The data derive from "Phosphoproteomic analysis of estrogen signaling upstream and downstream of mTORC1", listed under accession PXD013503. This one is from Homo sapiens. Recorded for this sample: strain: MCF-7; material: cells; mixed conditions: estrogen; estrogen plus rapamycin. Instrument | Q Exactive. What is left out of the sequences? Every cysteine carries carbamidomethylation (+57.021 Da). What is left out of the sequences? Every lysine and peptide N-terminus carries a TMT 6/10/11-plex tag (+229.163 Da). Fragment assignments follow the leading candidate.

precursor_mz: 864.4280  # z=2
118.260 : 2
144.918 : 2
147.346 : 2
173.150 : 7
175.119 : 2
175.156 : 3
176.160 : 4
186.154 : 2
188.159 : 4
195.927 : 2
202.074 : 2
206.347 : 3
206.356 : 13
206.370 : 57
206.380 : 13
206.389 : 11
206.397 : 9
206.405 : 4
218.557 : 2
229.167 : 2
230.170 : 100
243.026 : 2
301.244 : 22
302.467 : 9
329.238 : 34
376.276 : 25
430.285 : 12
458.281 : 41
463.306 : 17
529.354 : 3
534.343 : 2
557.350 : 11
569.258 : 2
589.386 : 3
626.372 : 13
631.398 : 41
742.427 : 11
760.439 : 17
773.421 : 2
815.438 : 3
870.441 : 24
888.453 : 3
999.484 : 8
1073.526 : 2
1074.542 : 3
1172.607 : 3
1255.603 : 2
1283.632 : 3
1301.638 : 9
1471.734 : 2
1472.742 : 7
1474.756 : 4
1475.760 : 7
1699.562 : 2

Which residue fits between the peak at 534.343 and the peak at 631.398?
A difference of 97.055 is observed; it matches proline (P), residue mass 97.053.

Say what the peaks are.
376.28	y1+ +K
463.31	y2+ +S
534.34	y3+ +A
631.40	y4+ +P
760.44	y5+ +E
329.24	b1+ +V
458.28	b2+ +E
557.35	b3+ +V
742.43	y5-H2O+
1073.53	y8-H3PO4+
1172.61	y9-H3PO4+
1301.64	y10-H3PO4+
626.37	b4-H3PO4+
870.44	b6-H3PO4+
999.48	b7-H3PO4+
301.24	a1+
430.29	a2+
529.35	a3+
815.44	parent-H3PO4++
230.17	cleaved tag
1074.54	y8-H3PO4+ M+1

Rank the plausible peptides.
1. VEVS[Phospho]EDEPASK | firm